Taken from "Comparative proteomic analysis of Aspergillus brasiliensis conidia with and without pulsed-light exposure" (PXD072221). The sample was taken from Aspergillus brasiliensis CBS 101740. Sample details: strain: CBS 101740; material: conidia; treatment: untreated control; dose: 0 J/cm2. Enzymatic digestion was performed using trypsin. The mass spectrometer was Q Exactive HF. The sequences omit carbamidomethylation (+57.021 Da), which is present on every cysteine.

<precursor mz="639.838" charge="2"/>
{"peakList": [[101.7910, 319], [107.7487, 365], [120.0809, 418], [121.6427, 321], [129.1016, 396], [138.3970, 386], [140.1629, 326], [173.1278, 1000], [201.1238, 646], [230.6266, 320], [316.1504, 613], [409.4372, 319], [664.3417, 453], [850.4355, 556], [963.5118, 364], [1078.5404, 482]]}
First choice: SLDLSVQDVFR [90%]
Calculated monoisotopic mass: 1277.6616 Da | Backbone bonds with an ion: 4 of 10 | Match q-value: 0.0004 | Protein match: Amidohydrolase-related domain-containing protein (ASPBRDRAFT_112027, A0A1L9V0X2) | Species: Aspergillus brasiliensis | Measured neutral mass: 1277.661 Da | Order taken from the database: S1-L2, S5-V6, Q7-R11
Interpreted peaks:
- immonium F, 120.0809
- a2, 173.1278
- b2, 201.1238
- b3, 316.1504
- y5, 664.3417
- y7, 850.4355
- y8, 963.5118
- y9, 1078.5404